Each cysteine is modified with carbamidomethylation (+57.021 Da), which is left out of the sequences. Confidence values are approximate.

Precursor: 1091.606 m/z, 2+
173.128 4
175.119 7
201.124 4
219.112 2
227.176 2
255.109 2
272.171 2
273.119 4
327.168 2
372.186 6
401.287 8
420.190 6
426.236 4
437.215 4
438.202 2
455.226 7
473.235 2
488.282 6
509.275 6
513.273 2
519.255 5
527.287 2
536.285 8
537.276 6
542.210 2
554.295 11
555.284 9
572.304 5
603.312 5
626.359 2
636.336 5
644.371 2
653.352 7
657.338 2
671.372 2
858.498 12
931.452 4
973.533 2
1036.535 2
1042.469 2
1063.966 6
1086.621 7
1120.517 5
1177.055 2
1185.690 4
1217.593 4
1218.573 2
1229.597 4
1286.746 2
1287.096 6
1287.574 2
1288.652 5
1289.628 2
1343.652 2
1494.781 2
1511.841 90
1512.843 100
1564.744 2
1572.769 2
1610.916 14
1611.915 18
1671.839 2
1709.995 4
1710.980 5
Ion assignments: 175.119 (y1 +R), 401.287 (y3 +IL), 644.371 (y6 +GAD), 858.498 (y8 +TL), 973.533 (y9 +D), 1086.621 (y10 +I), 1185.690 (y11 +V), 1286.746 (y12 +T), 1511.841 (y14 +PQ), 1610.916 (y15 +V), 1709.995 (y16 +V), 201.124 (b2 +SL), 372.186 (b4 +GN), 473.235 (b5 +T), 572.304 (b6 +V), 671.372 (b7 +V), 626.359 (y6-H2O), 455.226 (b5-H2O), 554.295 (b6-H2O), 555.284 (b6-NH3), 653.352 (b7-H2O), 173.128 (a2), 227.176 (internal IL), 255.109 (internal GNT-H2O), 273.119 (internal GNT), 327.168 (internal PQT), 426.236 (internal VPQT), 1512.843 (y14 iso1), 1611.915 (y15 iso1)
What it could be: {"SLGNTVVPQTVIDTLGADILR": 0.99}
Mods: none
Molecular formula: C95H164N26O32
Explained intensity: 73%
Backbone bonds with an ion: 13 of 20
Observed mass: 2181.197 Da
Residues whose order the peaks leave open: S1-L2, G3-N4, P8-Q9, T14-L15, G16-D18

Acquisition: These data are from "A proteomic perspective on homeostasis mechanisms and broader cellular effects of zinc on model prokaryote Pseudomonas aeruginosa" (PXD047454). Sample organism: Pseudomonas aeruginosa PAO1. Digestion protease: trypsin. What were the spectra measured on? Q Exactive.